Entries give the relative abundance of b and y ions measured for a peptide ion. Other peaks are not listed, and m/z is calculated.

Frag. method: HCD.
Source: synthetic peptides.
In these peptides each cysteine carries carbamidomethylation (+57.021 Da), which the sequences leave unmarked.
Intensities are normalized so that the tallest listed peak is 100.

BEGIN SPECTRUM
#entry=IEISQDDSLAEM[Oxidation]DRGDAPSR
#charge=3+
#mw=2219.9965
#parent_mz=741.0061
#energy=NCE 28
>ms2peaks
m=175.12 i=2 y(1)
m=243.13 i=98 b(2)
m=356.22 i=11 b(3)
m=359.20 i=2 y(3)
m=379.70 i=2 y(7)++
m=430.24 i=25 y(4)
m=437.21 i=1 y(8)++
m=443.25 i=4 b(4)
m=510.73 i=3 y(9)++
m=571.31 i=1 b(5)
m=575.25 i=6 y(10)++
m=602.29 i=1 y(6)
m=610.77 i=12 y(11)++
m=667.31 i=6 y(12)++
m=686.34 i=1 b(6)
m=710.83 i=20 y(13)++
m=758.39 i=4 y(7)
m=768.34 i=20 y(14)++
m=825.85 i=43 y(15)++
m=889.88 i=28 y(16)++
m=933.40 i=100 y(17)++
m=989.94 i=62 y(18)++
m=1054.46 i=11 y(19)++
END SPECTRUM

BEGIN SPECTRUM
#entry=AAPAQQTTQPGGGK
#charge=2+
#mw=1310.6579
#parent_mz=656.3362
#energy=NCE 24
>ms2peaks
m=143.08 i=1 b(2)
m=147.11 i=1 y(1)
m=204.13 i=1 y(2)
m=240.13 i=1 b(3)
m=261.16 i=1 y(3)
m=311.17 i=2 b(4)
m=318.18 i=1 y(4)
m=415.23 i=12 y(5)
m=439.23 i=2 b(5)
m=501.25 i=2 y(10)++
m=536.77 i=1 y(11)++
m=543.29 i=1 y(6)
m=567.29 i=2 b(6)
m=585.30 i=100 y(12)++
m=620.82 i=3 y(13)++
m=644.34 i=2 y(7)
m=668.34 i=1 b(7)
m=745.38 i=4 y(8)
m=769.38 i=1 b(8)
m=873.44 i=5 y(9)
m=897.44 i=4 b(9)
m=1001.50 i=3 y(10)
m=1051.52 i=1 b(11)
m=1072.54 i=1 y(11)
m=1169.59 i=2 y(12)
END SPECTRUM

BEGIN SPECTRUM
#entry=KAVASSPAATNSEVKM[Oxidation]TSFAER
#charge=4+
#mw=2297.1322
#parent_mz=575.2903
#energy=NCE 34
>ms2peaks
m=175.12 i=51 y(1)
m=200.14 i=5 b(2)
m=299.21 i=9 b(3)
m=304.16 i=9 y(2)
m=356.70 i=5 b(8)++
m=370.24 i=13 b(4)
m=375.20 i=21 y(3)
m=457.28 i=7 b(5)
m=493.24 i=17 y(8)++
m=522.27 i=33 y(4)
m=542.78 i=17 y(9)++
m=543.28 i=20 b(12)++
m=544.31 i=100 b(6)
m=563.95 i=7 b(17)+++
m=585.62 i=9 y(16)+++
m=607.30 i=5 y(10)++
m=609.30 i=38 y(5)
m=650.81 i=25 y(11)++
m=667.32 i=11 y(19)+++
m=707.84 i=39 y(12)++
m=710.35 i=40 y(6)
m=712.40 i=53 b(8)
m=758.36 i=35 y(13)++
m=783.44 i=25 b(9)
m=793.88 i=42 y(14)++
m=829.40 i=26 y(15)++
m=857.38 i=30 y(7)
m=985.48 i=18 y(8)
m=1084.55 i=9 y(9)
END SPECTRUM